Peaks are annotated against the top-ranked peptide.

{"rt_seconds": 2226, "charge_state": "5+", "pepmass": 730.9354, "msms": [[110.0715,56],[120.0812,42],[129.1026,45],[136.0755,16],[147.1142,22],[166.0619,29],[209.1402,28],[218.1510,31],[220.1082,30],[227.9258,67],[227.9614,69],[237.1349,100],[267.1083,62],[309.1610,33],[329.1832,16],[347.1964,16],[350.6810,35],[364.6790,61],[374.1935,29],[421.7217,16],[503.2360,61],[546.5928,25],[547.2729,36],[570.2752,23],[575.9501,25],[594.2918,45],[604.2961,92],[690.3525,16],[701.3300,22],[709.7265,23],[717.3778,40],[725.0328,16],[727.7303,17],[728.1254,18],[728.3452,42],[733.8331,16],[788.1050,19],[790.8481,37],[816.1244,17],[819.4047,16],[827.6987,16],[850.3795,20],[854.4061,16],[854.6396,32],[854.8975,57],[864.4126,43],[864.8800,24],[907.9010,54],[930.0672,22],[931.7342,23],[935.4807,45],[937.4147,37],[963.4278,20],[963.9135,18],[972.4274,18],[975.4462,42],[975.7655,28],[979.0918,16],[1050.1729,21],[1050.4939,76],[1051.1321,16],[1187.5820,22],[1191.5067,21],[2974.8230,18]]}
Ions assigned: 147.1142 y1 +K, 218.1510 y2 +A, 347.1964 y3 +E, 547.2729 y5 +AE, 604.2961 y6 +G, 717.3778 y7 +L, 935.4807 y9 +AF, 1050.4939 y10 +D, 1187.5820 y11 +H, 594.2918 y11++, 790.8481 y14++ +DYD, 907.9010 y16++ +SF, 937.4147 y25+++, 237.1349 b2 +VH, 374.1935 b3 +H, 503.2360 b4 +E, 728.3452 b6 +PQ, 364.6790 b6++, 546.5928 b14+++, 854.8975 b15++ +A, 570.2752 b15+++, 129.1026 y1-H2O, 329.1832 y3-H2O, 350.6810 y7-NH3++, 963.4278 y17-NH3++, 209.1402 a2, 267.1083 int(HE), 110.0715 imm. H, 120.0812 imm. F, 136.0755 imm. Y
Proposed peptides: {"VHHEPQLSDKVHDDAQSFDYDHDAFLGAEEAK": "high, 99%"}
Chemical formula: C159H228N44O56
Precursor error: +1.7 ppm
Matched intensity: 60%
Bond coverage: 18 of 31
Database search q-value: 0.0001

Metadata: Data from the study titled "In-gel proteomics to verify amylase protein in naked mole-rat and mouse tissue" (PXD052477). The study covers Mus musculus and Heterocephalus glaber. Proteolytic enzyme: trypsin. Acquired on Orbitrap Exploris 480 with HCD.